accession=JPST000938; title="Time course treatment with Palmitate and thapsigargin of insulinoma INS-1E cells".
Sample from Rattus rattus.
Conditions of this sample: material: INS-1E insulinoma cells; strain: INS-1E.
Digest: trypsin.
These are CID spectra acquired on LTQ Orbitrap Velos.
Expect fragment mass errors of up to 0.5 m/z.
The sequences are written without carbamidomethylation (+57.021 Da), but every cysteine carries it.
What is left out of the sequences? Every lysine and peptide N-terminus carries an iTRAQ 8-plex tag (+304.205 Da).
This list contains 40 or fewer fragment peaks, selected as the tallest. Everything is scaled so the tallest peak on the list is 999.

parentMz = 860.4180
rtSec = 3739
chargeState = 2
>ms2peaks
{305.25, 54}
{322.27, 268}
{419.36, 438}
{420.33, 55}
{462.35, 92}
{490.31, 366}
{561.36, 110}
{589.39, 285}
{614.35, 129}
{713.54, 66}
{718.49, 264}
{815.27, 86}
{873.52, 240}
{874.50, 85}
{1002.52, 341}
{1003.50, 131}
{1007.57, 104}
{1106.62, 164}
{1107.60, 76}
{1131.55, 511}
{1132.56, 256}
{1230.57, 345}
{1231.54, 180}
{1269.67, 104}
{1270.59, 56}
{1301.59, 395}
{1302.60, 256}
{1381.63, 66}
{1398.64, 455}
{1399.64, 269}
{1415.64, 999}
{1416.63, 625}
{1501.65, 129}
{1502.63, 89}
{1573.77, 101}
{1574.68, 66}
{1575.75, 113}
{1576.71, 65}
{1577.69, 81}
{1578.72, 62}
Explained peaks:
ion	m/z
y2	322.27
y4	614.35
y5	713.54
y6	873.52
y7	1002.52
y8	1131.55
y9	1230.57
y10	1301.59
b1	419.36
b2	490.31
b3	589.39
b4	718.49
b6	1007.57
b7	1106.62
b8	1269.67
b9	1398.64
y2-NH3	305.25
b9-NH3	1381.63
a2	462.35
a3	561.36
b1 13C	420.33
y6 13C	874.50
y7 13C	1003.50
b7 13C	1107.60
y8 13C	1132.56
y9 13C	1231.54
b8 13C	1270.59
y10 13C	1302.60
b9 13C	1399.64
Call: NAVEECVYEFR (99%)
Modified residues: only the fixed ones; Elemental formula: C68[13C]7H114N19[15N]O24S; Monoisotopic mass: 1718.8241 Da; Mass error: -1.5 ppm; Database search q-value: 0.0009; From protein: Heat shock protein 105 kDa (Hsph1, Q66HA8); Residues whose order the peaks leave open: F10-R11